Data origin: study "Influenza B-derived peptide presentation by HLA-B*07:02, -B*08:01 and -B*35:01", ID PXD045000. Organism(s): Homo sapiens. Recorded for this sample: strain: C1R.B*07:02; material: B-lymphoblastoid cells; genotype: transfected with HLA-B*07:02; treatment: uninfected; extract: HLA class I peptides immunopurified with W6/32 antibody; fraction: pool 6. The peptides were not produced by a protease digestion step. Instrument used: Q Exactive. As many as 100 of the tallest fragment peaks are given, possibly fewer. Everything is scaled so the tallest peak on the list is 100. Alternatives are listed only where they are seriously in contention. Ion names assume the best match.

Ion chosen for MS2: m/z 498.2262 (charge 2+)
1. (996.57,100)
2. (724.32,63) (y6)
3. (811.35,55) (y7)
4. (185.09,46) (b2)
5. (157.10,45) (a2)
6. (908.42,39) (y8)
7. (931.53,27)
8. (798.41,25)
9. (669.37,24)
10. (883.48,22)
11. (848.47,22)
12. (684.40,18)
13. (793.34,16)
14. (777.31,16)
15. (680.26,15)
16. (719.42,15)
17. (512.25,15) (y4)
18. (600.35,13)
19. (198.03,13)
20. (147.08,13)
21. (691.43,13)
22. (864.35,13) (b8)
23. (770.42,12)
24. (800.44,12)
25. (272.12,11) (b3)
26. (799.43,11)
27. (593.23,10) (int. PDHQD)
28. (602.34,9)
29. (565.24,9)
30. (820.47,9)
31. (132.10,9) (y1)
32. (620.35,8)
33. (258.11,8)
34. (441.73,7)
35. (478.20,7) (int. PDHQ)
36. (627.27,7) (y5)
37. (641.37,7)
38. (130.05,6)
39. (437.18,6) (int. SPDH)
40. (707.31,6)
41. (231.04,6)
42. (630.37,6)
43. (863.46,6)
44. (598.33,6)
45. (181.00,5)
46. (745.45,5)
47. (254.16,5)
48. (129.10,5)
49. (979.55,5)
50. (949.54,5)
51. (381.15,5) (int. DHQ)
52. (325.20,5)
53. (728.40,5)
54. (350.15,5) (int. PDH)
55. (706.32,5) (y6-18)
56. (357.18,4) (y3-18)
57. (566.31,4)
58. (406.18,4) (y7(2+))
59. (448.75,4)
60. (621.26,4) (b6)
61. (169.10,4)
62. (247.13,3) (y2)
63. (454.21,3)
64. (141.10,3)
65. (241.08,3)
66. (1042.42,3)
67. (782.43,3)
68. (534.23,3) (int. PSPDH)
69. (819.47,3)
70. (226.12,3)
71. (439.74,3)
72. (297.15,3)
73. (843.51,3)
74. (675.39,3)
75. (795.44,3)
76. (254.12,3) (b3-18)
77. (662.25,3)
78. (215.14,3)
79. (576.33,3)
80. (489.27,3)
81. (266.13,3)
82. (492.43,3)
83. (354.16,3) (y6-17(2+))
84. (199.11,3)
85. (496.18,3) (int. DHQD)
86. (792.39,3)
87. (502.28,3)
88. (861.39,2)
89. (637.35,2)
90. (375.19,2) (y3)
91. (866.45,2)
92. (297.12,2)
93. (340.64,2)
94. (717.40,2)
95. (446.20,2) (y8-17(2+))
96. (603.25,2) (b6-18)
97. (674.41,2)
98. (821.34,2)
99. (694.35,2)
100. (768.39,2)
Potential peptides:
#1 SPSPDHQDL | 0.99
Theoretical neutral mass: 994.4356 Da
Precursor error: +2.3 ppm
Intensity explained: 38%
Bond coverage: 8 of 8
Protein match: Post-GPI attachment to proteins factor 6 (PGAP6, Q9HCN3)
Location: 330-338
Taxon: Homo sapiens
Observed mass: 994.438 Da
Order not shown by the fragments: none